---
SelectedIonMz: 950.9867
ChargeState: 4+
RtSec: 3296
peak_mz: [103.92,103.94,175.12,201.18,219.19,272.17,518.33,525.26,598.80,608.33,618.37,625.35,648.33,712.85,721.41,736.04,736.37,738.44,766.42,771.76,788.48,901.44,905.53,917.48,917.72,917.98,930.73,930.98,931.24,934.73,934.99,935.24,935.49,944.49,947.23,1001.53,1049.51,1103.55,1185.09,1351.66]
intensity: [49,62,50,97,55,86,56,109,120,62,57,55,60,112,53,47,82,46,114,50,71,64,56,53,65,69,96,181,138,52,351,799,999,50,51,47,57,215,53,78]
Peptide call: (itraq8)-RSENEEFVEVGRLGPSDYFGEIALLM(ox)NRPR (0.90)
Formula: C159[13C]7H262N47[15N]O52S
Monoisotopic mass: 3799.9259 Da
Precursor mass error: -2.1 ppm
Cleavages seen: 9 of 29
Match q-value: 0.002
Neutral mass: 3799.918 Da
Assignments: y1 175.12, y2 272.17, b6 1049.51, b6(2+) 525.26, b7(2+) 598.80, b8(2+) 648.33, b9(2+) 712.85, b17(2+) 1103.55, b17(3+) 736.04, b18(2+) 1185.09, b21(2+) 1351.66, b21(3+) 901.44, y5-CH4SO 625.35, y6-CH4SO 738.44, precursor-CH4SO(4+) 934.99, b17(3+) iso1 736.37, precursor-CH4SO(4+) iso1 935.24, precursor-CH4SO(4+) iso2 935.49

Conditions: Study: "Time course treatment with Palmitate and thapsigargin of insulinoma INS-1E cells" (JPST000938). The sample was obtained from Rattus rattus. The sample: material: INS-1E insulinoma cells; strain: INS-1E. Peptides were generated by digestion with trypsin. Fragmentation by HCD; spectra measured on LTQ Orbitrap Velos.